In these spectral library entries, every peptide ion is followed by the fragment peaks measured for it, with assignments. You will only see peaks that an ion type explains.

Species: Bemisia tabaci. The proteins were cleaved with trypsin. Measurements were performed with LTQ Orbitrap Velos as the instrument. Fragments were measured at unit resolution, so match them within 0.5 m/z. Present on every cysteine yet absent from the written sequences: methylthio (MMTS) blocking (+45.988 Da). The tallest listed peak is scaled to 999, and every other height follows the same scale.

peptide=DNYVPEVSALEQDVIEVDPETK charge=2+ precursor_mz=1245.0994
- 393.40: 124 b3
- 474.29: 378 y4
- 492.24: 139 b4
- 589.39: 272 y5 or b5
- 817.39: 300 y7 or b7
- 930.40: 251 y8
- 999.58: 999 y18²⁺
- 1049.38: 204 y19²⁺
- 1188.00: 101 y21²⁺
- 1200.44: 94 b11-NH3
- 1217.67: 183 b11
- 1272.49: 111 y11
- 1401.59: 248 y12
- 1541.57: 95 b14-H2O
- 1672.61: 606 y15
- 1673.62: 511 y15 13C
- 1900.73: 510 y17
- 1901.71: 665 y17 13C
- 1980.86: 98 y18-NH3
- 1997.78: 784 y18
- 1998.72: 646 y18 13C
Reliability: 99%

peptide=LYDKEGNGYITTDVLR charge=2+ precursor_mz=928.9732
- 603.32: 197 y5
- 631.22: 183 b5-H2O
- 649.33: 363 b5
- 650.39: 123 b5 13C
- 704.40: 604 y6
- 705.45: 236 y6 13C
- 733.53: 680 y13²⁺
- 791.06: 687 y14²⁺
- 817.45: 458 y7
- 818.43: 136 y7 13C
- 820.38: 217 b7
- 872.63: 206 y15²⁺
- 877.42: 139 b8
- 920.17: 631 parent-H2O²⁺
- 980.49: 191 y8
- 981.41: 134 y8 13C
- 1037.43: 588 y9
- 1038.41: 307 y9 13C
- 1151.43: 200 y10
- 1152.42: 113 y10 13C
- 1153.40: 193 b10
- 1154.43: 110 b10 13C
- 1208.49: 999 y11
- 1209.50: 564 y11 13C
- 1337.49: 552 y12
- 1338.48: 384 y12 13C
- 1470.45: 180 b13
Reliability: 99%

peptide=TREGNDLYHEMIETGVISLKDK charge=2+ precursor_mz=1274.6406
- 590.46: 72 y5
- 673.23: 274 b6
- 873.99: 115 b15²⁺
- 923.52: 197 b16²⁺
- 949.42: 153 b8
- 960.52: 83 y9
- 980.09: 196 b17²⁺
- 1014.30: 77 b18-H2O²⁺
- 1023.55: 97 b18²⁺
- 1071.54: 85 y10-H2O or b19-NH3²⁺
- 1080.04: 62 b19²⁺
- 1086.32: 77 b9
- 1089.33: 123 y10
- 1144.08: 157 b20²⁺
- 1201.62: 999 b21²⁺
- 1215.47: 156 b10
- 1333.65: 73 y12
- 1346.40: 85 b11
- 1459.43: 143 b12
- 1460.28: 80 b12 13C
- 1588.50: 169 b13
- 1589.39: 63 b13 13C
- 1599.65: 99 y14
- 1845.56: 63 b16
- 1875.73: 187 y16
- 1876.68: 150 y16 13C
- 1958.69: 134 b17
- 1959.72: 111 b17 13C
Reliability: 99%

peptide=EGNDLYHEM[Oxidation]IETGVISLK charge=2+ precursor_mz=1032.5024
- 717.41: 115 y7
- 825.08: 147 y14²⁺
- 846.41: 103 y8
- 940.37: 64 b8-H2O
- 967.99: 88 y17²⁺
- 1023.54: 999 parent-H2O²⁺
- 1106.42: 97 y10
- 1235.53: 128 y11
- 1236.51: 83 y11 13C
- 1372.54: 178 y12
- 1373.57: 138 y12 13C
- 1535.57: 85 y13
- 1536.69: 87 y13 13C
- 1699.53: 70 b15-H2O
Reliability: 99%

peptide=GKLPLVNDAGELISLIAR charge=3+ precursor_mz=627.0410
- 472.42: 263 y4
- 473.39: 64 y4 13C
- 547.94: 229 b11²⁺
- 559.32: 999 y5
- 560.35: 261 y5 13C
- 590.42: 108 b6-H2O
- 604.50: 664 b12²⁺
- 608.35: 117 b6
- 652.09: 97 b13-H2O²⁺
- 661.05: 810 b13²⁺
- 672.41: 470 y6
- 673.44: 158 y6 13C
- 695.53: 117 b14-H2O²⁺
- 704.60: 291 b14²⁺
- 752.12: 132 b15-H2O²⁺
- 761.13: 314 b15²⁺
- 785.52: 154 y7
- 786.49: 79 y7 13C
- 791.05: 150 y15²⁺
- 817.54: 239 b16²⁺
- 853.19: 92 b17²⁺
Reliability: 99%